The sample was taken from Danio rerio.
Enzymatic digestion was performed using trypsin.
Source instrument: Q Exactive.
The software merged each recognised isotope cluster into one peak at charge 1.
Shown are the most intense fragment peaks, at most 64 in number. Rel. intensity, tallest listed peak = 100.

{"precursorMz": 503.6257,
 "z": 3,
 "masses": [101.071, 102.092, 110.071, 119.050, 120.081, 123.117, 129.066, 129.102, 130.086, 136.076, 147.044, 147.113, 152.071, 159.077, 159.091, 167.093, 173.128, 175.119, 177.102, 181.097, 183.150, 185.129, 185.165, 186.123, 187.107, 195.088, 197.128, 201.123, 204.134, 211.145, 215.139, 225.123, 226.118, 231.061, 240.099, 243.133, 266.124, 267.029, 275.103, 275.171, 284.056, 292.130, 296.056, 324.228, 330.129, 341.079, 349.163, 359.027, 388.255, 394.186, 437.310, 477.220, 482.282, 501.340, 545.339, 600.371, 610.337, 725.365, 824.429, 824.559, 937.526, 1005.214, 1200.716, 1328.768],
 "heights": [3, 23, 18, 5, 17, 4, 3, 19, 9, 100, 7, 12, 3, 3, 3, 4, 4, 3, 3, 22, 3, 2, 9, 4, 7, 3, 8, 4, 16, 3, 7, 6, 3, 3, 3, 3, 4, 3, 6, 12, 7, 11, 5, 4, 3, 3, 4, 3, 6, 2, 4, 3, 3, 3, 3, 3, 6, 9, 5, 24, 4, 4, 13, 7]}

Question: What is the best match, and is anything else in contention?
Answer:
- YQQAGHPLLILAGK 99%

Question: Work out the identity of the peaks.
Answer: 136.076 [Imm-Y]; 824.559 [y8+]; 129.102 [y1-H2O+]; 110.071 [Imm-H]; 204.134 [y2+]; 1200.716 [y12-NH3+]; 275.171 [y3+]; 147.113 [y1+]; 292.130 [b2+]; 130.086 [y1-NH3+]; 187.107 [y2-NH3+]; 1328.768 [y13-NH3+]; 388.255 [y4+]; 275.103 [b2-NH3+]; 186.123 [y2-H2O+]; 167.093 [int(GH-CO)]; 324.228 [int(PLL)]; 437.310 [int(PLLI)]; 266.124 [int(AGH)]; 129.066 [int(AG)]; 501.340 [y5+]; 183.150 [int(PL-CO)]; 545.339 [y11++]; 195.088 [int(GH)]; 101.071 [Imm-Q]; 211.145 [int(PL)]; 185.129 [int(LA)]; 394.186 [int(QAGH)]

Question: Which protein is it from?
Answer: Cytoplasmic aconitate hydratase (aco1, F1QM42), residues 759 to 772.

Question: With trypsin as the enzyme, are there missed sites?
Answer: No site was missed.

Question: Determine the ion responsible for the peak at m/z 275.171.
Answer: m/z 275.171 is due to y3+, that is, the last 3 residues (AGK), charge 1+.

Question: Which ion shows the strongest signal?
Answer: The signal at m/z 136.076 corresponds to Imm-Y, namely the immonium ion of tyrosine.